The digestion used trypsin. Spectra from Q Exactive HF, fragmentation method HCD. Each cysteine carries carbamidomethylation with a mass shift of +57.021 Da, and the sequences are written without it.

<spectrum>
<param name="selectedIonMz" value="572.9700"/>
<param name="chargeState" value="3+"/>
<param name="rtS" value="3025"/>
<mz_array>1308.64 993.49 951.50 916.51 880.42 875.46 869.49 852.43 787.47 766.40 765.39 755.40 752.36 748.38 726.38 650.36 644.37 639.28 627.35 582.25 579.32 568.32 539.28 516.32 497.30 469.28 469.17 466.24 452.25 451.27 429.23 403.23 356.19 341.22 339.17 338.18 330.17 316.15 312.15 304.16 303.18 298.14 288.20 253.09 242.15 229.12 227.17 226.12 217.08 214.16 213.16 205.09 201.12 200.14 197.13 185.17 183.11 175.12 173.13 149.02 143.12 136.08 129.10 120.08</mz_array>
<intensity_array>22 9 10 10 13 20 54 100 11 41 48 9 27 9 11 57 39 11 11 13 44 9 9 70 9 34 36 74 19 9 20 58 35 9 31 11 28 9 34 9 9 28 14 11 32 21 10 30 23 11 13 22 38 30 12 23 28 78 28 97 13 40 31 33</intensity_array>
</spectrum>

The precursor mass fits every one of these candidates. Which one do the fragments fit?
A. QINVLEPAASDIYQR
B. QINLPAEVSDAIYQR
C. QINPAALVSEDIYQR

Choose B, QINLPAEVSDAIYQR.

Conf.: confident, 99%
Assigned peaks:
852.43 y7
175.12 y1
466.24 y3
650.36 y5
765.39 y6
579.32 y4
766.40 b7
136.08 imm. Y
356.19 b3
469.28 b4
242.15 b2
339.17 b3-NH3
298.14 internal-PAE
452.25 b4-NH3
214.16 a2
338.18 b3-H2O
951.50 y8
341.22 internal-INL
303.18 y2
451.27 b4-H2O
316.15 internal-EVS